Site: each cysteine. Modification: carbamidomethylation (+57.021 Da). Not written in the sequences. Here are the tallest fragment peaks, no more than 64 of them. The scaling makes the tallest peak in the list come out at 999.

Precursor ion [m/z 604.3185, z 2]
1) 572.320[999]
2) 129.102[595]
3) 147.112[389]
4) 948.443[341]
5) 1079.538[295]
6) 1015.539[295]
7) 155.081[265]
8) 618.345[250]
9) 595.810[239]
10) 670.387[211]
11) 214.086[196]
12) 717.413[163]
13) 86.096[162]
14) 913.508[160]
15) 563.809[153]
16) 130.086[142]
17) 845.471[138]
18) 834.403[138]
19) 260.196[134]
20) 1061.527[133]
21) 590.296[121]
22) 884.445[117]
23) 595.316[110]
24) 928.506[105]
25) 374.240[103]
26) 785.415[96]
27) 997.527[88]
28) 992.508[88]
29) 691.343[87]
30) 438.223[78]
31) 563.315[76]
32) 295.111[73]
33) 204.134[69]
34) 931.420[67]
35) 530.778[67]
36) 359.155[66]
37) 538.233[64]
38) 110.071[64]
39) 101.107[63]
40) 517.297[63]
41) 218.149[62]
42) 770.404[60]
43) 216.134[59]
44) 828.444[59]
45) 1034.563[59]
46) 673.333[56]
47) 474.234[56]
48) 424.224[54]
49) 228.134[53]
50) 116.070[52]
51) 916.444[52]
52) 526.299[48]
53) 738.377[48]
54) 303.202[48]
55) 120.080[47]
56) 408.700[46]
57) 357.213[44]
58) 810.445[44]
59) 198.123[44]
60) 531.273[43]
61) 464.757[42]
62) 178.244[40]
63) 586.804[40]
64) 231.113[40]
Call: KSM[Oxidation]QVTE[Methyl]NIK
ID confidence: probable, 90%
Elemental formula: C50H90N14O18S
Calculated monoisotopic mass: 1206.6278 Da
Share of listed intensity explained: 73%
Bonds covered: 9 of 9
Source protein: Dipeptidyl-peptidase (PI172_1995, A0AAD1F7Y0)
Residues: 527-536
Neutral mass: 1206.622 Da
What each peak is:
m/z 86.096: Imm-L/I
m/z 101.107: a1
m/z 129.102: y1-H2O
m/z 130.086: y1-NH3
m/z 147.112: y1
m/z 198.123: b2-H2O
m/z 216.134: b2
m/z 228.134: internal QV
m/z 260.196: y2
m/z 357.213: y3-NH3
m/z 359.155: internal TE[Methyl]N
m/z 374.240: y3
m/z 408.700: b7-H2O++
m/z 517.297: y4
m/z 526.299: b5-CH4SO
m/z 531.273: b9++
m/z 572.320: precursor-CH4SO++
m/z 590.296: b5
m/z 595.316: precursor-H2O++
m/z 595.810: precursor-NH3++
m/z 618.345: y5
m/z 673.333: b6-H2O
m/z 691.343: b6
m/z 717.413: y6
m/z 770.404: b7-CH4SO
m/z 828.444: y7-NH3
m/z 834.403: b7
m/z 845.471: y7
m/z 884.445: b8-CH4SO
m/z 928.506: y8-CH4SO
m/z 931.420: b8-NH3
m/z 948.443: b8
m/z 992.508: y8
m/z 997.527: b9-CH4SO
m/z 1015.539: y9-CH4SO
m/z 1061.527: b9
m/z 1079.538: y9

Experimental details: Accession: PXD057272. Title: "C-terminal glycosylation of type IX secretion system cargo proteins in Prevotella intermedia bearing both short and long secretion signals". Taxonomy: Prevotella intermedia ATCC 25611 = DSM 20706. Digest: trypsin. Data were collected with HCD fragmentation on Orbitrap Fusion Lumos.